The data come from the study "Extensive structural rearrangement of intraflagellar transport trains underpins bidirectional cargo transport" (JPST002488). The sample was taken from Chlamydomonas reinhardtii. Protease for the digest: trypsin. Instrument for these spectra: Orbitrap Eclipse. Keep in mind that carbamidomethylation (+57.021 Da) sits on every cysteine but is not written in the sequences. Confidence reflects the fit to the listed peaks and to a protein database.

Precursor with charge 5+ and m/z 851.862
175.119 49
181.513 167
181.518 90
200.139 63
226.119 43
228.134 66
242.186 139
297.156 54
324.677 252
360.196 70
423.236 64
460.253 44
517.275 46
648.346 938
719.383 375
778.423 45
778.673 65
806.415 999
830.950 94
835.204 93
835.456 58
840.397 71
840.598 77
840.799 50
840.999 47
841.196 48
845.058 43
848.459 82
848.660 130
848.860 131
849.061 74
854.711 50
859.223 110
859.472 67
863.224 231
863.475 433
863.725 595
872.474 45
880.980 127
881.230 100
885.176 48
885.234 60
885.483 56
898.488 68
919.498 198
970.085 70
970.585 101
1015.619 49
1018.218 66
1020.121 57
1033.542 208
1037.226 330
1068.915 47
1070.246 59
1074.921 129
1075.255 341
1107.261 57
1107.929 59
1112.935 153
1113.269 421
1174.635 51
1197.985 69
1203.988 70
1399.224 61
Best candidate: LKSVLVDFLVGAGIKPTSIVSYNHLGNNDGLNLSAPQTFR 0.90
Chemical formula: C192H308N52O57; Share of listed intensity explained: 62%; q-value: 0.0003; From protein: inositol-3-phosphate synthase (CHLRE_03g180250v5, A8IDE6); Protein positions: 311-350; Taxon: Chlamydomonas reinhardtii; Observed mass: 4254.274 Da; Residues the ladder does not order: L1-K2, S3-L9, V10-I19, V20-D29, P36-Q37, T38-F39
Matched peaks: 175.12 y1+, 200.14 internal-LN-CO, 226.12 internal-PQ, 228.13 internal-LN, 242.19 b2+, 297.16 internal-APQ, 324.68 y5++, 360.20 y6++, 423.24 y3+, 460.25 y8++, 517.28 y9++, 648.35 y5+, 719.38 y6+, 806.42 y7+, 848.46 prec-NH3^5, 848.66 prec-NH3^5 13C, 848.86 prec-NH3^5 13C2, 849.06 prec-NH3^5 13C3, 919.50 y8+, 970.09 b19++, 970.59 b19++ 13C, 1015.62 b9+, 1018.22 b29+++, 1033.54 y9+, 1037.23 b30+++, 1074.92 b31+++, 1075.26 b31+++ 13C, 1112.94 b32+++, 1113.27 b32+++ 13C